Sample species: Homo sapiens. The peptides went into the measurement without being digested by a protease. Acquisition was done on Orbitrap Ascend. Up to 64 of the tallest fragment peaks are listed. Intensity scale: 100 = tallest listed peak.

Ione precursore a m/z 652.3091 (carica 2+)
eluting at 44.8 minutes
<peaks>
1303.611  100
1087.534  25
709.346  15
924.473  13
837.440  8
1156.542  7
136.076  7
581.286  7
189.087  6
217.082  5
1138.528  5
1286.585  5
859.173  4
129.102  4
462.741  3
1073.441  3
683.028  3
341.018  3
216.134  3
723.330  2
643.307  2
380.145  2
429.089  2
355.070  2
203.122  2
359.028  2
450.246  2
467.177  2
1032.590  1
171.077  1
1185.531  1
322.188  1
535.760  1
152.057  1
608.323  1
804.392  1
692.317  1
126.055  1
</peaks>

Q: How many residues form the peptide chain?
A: Number of residues: 10.

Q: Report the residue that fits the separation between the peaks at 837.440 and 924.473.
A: The interval measures 87.033 and matches serine (S), residue mass 87.032.

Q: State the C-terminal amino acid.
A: Phenylalanine [F].

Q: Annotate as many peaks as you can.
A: 322.188 is y2; 450.246 is y3; 581.286 is y4; 709.346 is y5; 837.440 is y6; 924.473 is y7; 462.741 is y7²⁺; 1087.534 is y8; 217.082 is b2; 380.145 is b3; 467.177 is b4; 723.330 is b6; 1138.528 is b9; 692.317 is y5-NH3; 535.760 is y8-NH3²⁺; 189.087 is a2; 643.307 is precursor-H2O²⁺; 1303.611 is precursor; 216.134 is SK internal; 136.076 is immonium Y

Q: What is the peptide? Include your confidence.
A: SEYSKQMQRF (prob. 0.99)

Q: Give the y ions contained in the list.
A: y2, y3, y4, y5, y6, y7 and y8.

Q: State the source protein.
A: Histone deacetylase 1 (HDAC1, Q13547), residues 85 to 94 (not unique: other genes encoding it, 1).

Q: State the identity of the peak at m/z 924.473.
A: Ion y7 is the peak at m/z 924.473: the last 7 residues (SKQMQRF), charge 1+.